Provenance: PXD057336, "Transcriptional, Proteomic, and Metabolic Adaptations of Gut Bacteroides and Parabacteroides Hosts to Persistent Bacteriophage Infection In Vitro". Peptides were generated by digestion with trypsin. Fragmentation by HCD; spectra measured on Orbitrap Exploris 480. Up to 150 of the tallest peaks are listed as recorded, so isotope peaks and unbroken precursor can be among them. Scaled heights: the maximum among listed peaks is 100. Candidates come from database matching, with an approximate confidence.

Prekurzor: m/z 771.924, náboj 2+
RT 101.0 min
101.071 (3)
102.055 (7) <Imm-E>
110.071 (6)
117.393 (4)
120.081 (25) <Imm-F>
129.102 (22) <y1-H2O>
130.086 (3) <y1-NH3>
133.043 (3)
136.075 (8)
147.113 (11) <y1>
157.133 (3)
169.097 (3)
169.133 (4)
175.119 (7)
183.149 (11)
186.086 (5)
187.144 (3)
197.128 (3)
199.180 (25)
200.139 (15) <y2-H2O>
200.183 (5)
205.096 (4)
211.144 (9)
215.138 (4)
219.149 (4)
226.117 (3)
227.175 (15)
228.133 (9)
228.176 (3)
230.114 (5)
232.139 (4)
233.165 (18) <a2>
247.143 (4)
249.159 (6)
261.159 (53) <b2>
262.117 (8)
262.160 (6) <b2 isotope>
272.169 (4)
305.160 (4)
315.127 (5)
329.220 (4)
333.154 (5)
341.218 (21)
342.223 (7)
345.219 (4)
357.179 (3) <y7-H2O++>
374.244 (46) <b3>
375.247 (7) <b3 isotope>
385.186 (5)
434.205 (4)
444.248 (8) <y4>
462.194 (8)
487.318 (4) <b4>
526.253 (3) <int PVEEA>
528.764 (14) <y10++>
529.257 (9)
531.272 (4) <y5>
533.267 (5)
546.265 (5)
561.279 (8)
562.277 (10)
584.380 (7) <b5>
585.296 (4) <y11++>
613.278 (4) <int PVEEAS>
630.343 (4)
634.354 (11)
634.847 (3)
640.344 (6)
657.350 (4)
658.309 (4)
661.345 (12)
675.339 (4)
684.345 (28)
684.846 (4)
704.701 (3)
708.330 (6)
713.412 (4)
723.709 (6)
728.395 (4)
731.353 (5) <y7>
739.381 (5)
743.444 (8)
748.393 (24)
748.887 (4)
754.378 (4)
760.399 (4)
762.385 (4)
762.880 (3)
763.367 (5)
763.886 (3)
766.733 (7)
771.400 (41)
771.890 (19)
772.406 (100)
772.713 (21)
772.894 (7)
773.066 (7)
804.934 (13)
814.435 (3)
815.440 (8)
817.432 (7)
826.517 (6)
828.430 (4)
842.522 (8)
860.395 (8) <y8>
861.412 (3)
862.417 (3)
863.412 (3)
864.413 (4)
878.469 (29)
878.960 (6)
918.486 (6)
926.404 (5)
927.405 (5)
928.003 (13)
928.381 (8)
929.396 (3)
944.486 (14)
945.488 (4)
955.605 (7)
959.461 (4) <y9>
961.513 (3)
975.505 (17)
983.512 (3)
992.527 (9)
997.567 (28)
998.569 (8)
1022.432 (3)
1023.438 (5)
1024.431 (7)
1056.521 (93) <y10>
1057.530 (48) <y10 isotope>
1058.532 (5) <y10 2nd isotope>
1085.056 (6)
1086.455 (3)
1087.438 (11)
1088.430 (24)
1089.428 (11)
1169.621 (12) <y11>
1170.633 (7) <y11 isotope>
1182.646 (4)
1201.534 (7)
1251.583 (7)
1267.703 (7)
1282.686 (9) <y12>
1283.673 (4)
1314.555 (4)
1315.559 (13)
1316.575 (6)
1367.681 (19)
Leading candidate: FLLLPVEEASPEAK 0.99
Formula: C72H115N15O22
Bonds covered: 9 of 13
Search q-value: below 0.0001
Stretches of unproven order: F1-L2, E8-A9, P11-A13
Probable second peptide in the scan: FGGAEVFIKPASHGTGVVAGGAMR/3 at m/z 772.73, with y1 175.119, b2 205.096, b3 262.117, b4 333.154, b5 462.194, y6 562.277, y7 661.345, b7 708.330, y9 817.432, y10 918.486, y11 975.505, y15 1367.681